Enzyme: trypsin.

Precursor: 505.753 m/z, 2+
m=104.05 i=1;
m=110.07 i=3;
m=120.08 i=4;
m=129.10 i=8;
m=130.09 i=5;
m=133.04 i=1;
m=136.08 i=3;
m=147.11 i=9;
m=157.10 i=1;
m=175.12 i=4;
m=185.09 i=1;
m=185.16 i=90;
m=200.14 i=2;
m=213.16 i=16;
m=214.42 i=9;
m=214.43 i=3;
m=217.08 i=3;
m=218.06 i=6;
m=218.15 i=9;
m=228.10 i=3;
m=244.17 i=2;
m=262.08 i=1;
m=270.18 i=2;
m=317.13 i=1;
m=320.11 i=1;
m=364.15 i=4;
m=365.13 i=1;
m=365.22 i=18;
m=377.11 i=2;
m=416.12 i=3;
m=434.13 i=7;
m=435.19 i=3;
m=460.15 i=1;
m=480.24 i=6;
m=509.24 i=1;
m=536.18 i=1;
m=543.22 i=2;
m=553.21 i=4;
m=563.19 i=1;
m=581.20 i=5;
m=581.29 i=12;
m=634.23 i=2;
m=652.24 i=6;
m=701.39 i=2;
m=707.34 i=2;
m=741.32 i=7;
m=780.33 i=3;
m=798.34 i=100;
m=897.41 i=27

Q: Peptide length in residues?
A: Length: 9 residues.

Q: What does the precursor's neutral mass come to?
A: The calculation (m/z − 1.00728) × 2 returns 1009.491 Da.

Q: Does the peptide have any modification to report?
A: Yes, namely carbamidomethylation on C4.

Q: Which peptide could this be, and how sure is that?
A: IVGC[Carbamidomethyl]TDFAK
Chance of being right: 0.99

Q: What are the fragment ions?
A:
imm F	120.08
y1-H2O	129.10
y1-NH3	130.09
imm C(cam)	133.04
y1	147.11
VG internal	157.10
a2	185.16
y2-H2O	200.14
b2	213.16
TD internal	217.08
GC[Carbamidomethyl] internal	218.06
y2	218.15
C[Carbamidomethyl]T internal	262.08
b3	270.18
VGC[Carbamidomethyl] internal	317.13
TDF internal	364.15
y3	365.22
C[Carbamidomethyl]TD internal	377.11
GC[Carbamidomethyl]TD internal	434.13
TDFA internal	435.19
y4	480.24
y5	581.29
y6	741.32
y7-H2O	780.33
y7	798.34
y8	897.41

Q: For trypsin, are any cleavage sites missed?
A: Zero missed sites.

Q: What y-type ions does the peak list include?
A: y1, y2, y3, y4, y5, y6, y7 and y8.